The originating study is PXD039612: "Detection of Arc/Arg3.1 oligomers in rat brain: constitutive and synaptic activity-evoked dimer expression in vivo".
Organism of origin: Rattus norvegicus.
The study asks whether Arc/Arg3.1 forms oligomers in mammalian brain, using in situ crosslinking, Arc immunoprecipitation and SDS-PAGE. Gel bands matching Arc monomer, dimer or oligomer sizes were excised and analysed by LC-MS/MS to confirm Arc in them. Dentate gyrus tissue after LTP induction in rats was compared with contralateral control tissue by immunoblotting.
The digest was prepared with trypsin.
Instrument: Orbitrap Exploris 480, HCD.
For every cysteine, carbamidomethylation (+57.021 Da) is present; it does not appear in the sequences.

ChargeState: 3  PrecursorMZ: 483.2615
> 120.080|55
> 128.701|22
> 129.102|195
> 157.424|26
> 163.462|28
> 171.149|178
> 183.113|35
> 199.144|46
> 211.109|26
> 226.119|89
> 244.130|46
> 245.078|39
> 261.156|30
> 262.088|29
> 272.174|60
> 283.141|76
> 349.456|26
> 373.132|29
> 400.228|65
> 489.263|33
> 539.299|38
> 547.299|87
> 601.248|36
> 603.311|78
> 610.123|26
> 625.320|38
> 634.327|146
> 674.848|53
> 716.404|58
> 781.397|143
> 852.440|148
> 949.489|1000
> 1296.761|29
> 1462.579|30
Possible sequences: {"VVGDKPAFSFQPR": "99%"}
Modified residues: none
Formula: C67H102N18O18
Calculated mass: 1446.7619 Da
Explained intensity: 72%
Bond coverage: 10 of 12
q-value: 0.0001
Species: Rattus norvegicus
Neutral mass: 1446.763 Da
Residues whose order the peaks leave open: G3-D4, P12-R13
Fragment annotation: 120.080 is imm(F); 171.149 is a2; 199.144 is b2; 226.119 is internal QP; 244.130 is internal DK; 272.174 is y2; 400.228 is y3; 539.299 is y9^2+; 547.299 is y4; 625.320 is y11^2+; 634.327 is y5; 674.848 is y12^2+; 781.397 is y6; 852.440 is y7; 949.489 is y8